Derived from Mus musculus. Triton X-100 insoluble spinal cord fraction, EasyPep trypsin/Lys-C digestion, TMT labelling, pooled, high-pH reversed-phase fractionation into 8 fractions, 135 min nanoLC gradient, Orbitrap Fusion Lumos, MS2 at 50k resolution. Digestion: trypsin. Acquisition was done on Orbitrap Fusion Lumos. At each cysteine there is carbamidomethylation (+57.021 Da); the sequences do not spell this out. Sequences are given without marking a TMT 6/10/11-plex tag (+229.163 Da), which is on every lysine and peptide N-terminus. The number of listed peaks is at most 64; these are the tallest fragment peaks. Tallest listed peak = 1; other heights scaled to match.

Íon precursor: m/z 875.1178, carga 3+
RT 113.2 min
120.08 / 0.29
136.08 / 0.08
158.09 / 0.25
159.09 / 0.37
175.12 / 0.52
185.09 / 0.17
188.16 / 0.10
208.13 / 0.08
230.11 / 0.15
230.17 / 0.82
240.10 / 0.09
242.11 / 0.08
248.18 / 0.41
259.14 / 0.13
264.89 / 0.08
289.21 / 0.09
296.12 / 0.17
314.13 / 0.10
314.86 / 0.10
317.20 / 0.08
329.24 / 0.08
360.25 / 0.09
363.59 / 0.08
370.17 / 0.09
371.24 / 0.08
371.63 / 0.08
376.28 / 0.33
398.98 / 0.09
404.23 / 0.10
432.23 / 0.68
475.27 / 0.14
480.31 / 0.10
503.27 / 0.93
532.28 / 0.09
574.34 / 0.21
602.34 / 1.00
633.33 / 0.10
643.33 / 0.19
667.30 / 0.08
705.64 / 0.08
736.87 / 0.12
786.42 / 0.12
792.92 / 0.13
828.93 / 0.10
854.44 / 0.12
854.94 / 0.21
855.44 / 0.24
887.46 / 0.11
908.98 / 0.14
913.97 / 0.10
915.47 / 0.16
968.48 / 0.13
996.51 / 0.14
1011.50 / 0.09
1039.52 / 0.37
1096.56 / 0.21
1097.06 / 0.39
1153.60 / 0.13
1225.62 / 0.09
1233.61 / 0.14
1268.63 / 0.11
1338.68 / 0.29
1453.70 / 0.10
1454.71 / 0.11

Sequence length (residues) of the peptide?
21 residues long.

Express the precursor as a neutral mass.
Subtract 1.00728 from the m/z and multiply the result by 3: 2622.332 Da.

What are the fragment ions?
175.12 -> y_1, 404.23 -> y_3, 532.28 -> y_4, 633.33 -> y_5, 968.48 -> y_8, 1039.52 -> y_9, 1338.68 -> y_11, 1453.70 -> y_12, 854.94 -> y_14^2+, 1011.50 -> y_17^2+, 1096.56 -> y_19^2+, 317.20 -> b_1, 432.23 -> b_2, 503.27 -> b_3, 602.34 -> b_4, 786.42 -> b_6, 915.47 -> b_7, 643.33 -> b_10^2+, 792.92 -> b_12^2+, 158.09 -> y_1-NH3, 259.14 -> y_2-NH3, 1153.60 -> b_9-NH3, 1268.63 -> b_10-NH3, 1454.71 -> b_11-NH3, 289.21 -> a_1, 475.27 -> a_3, 574.34 -> a_4, 887.46 -> a_7, 185.09 -> int. PS, 230.11 -> int. TQ, 296.12 -> int. PSE-H2O, 314.13 -> int. PSE, 120.08 -> imm F, 159.09 -> imm W, 230.17 -> cleaved tag, 855.44 -> y_14^2+ iso1, 1097.06 -> y_19^2+ iso1

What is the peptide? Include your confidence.
SDAVPSEVRDWLASTFTQQTR
Chance of being right: 99%

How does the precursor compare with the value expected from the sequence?
Error in ppm: +2.9 (calculated m/z 875.1153).

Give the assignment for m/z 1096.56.
Peak m/z 1096.56 -> y_19^2+: the last 19 residues (AVPSEVRDWLASTFTQQTR), charge 2+.

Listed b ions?
b1, b2, b3, b4, b6, b7, b10 and b12.

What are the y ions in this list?
y1, y3, y4, y5, y8, y9, y11, y12, y14, y17 and y19.